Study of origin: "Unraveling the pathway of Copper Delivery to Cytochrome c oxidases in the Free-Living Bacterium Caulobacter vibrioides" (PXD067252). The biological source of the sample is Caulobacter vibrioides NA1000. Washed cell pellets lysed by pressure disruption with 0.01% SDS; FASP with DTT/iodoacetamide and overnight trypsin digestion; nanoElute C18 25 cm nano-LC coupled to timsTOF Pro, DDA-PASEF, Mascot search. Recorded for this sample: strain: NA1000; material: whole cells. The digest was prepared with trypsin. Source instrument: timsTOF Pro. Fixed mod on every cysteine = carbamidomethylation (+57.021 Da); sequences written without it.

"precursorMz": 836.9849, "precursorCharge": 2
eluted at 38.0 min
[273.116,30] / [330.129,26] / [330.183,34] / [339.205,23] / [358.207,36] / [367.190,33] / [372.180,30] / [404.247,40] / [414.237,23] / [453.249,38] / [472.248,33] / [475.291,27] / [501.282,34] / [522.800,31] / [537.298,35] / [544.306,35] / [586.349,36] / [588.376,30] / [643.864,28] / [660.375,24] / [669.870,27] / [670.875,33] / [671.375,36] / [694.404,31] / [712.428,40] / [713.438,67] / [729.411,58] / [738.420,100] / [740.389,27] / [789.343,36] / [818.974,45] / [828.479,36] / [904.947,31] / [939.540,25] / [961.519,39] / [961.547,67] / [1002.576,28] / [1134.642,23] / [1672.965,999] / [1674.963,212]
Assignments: 1672.965 [p] | 961.547 [y9] | 729.411 [y15-NH3(2+)] | 453.249 [b6-H2O] | 828.479 [p-NH3(2+)] | 694.404 [y14(2+)] | 588.376 [y6] | 475.291 [y5] | 339.205 [b4-H2O] | 414.237 [b5]
Candidate sequences:
- VVSAGGLKPEFLASIGK (high, 90%)
Explained intensity: 51%
Taxon: Caulobacter vibrioides
Neutral mass: 1671.955 Da